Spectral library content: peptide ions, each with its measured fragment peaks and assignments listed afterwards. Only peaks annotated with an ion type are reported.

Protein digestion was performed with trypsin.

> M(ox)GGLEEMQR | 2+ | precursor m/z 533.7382
picco 84.045: 179 <E-H2O immonium>
picco 86.097: 1000 <L/I immonium>
picco 101.071: 188 <Q immonium>
picco 102.055: 176 <E immonium>
picco 104.053: 217 <M immonium>
picco 112.087: 93 <R-NH3 immonium>
picco 175.119: 436 <y1>
picco 198.086: 86 <b3-CH4SO>
picco 205.064: 206 <b2>
picco 262.086: 148 <b3>
picco 434.216: 151 <y3>
picco 501.734: 154 <parent-CH4SO²⁺>
picco 563.260: 207 <y4>
picco 692.302: 252 <y5>
picco 805.383: 82 <y6>
picco 919.437: 174 <y8>
Assignment confidence: 0.99

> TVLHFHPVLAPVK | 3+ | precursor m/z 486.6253
picco 110.071: 189 <H immonium>
picco 120.081: 302 <F immonium>
picco 129.102: 573 <y1-H2O>
picco 130.086: 268 <y1-NH3>
picco 147.113: 423 <y1>
picco 173.128: 1000 <a2>
picco 201.123: 329 <b2>
picco 343.234: 313 <y3>
picco 362.242: 91 <y7²⁺>
picco 398.220: 94 <LHF internal>
picco 522.804: 72 <b9²⁺>
picco 527.356: 119 <y5>
picco 558.320: 97 <b10²⁺>
picco 572.835: 95 <y10²⁺>
picco 723.474: 174 <y7>
picco 735.395: 76 <b6>
picco 860.530: 85 <y8>
picco 1007.602: 64 <y9>
Assignment confidence: 0.99